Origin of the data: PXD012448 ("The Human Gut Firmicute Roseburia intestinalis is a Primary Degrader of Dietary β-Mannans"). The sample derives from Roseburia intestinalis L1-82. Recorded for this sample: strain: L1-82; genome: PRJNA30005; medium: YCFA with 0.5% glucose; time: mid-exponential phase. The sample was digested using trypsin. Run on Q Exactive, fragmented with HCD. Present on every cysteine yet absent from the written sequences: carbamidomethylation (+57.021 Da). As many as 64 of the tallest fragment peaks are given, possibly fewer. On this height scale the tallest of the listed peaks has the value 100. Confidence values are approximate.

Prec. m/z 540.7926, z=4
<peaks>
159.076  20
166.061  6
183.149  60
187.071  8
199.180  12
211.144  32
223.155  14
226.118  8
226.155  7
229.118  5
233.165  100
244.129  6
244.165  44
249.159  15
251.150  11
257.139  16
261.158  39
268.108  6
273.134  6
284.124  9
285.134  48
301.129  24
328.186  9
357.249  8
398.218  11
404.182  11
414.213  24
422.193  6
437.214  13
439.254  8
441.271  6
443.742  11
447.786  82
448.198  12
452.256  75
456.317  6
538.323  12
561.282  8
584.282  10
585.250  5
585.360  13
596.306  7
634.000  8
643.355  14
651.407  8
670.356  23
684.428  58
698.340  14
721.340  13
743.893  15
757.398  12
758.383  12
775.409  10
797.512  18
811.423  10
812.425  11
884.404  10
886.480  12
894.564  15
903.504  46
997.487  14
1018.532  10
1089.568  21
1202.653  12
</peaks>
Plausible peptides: {"FLLYHFHIADPIRFENK": 0.99}
Molecular formula: C105H150N26O24
Mass error: +4.5 ppm
Matched intensity: 42%
Bond coverage: 10 of 16
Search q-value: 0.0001
Neutral mass: 2159.141 Da
Order taken from the database: F1-L2, P11-E15, N16-K17
Matched peaks:
903.504  y_7
452.256  y_7++
1018.532  y_8 +D
1089.568  y_9 +A
1202.653  y_10 +I
670.356  y_11++ +H
743.893  y_12++ +F
812.425  y_13++ +H
596.306  y_14+++ +Y
261.158  b_2 +FL
634.000  b_15+++
244.129  y_2-NH3
886.480  y_7-NH3
443.742  y_7-NH3++
233.165  a_2
284.124  int. ADP
398.218  int. FHI
414.213  int. LYH
422.193  int. HFH
437.214  int. HIAD
448.198  int. YHF
561.282  int. LYHF
643.355  int. PIRFE
757.398  int. PIRFEN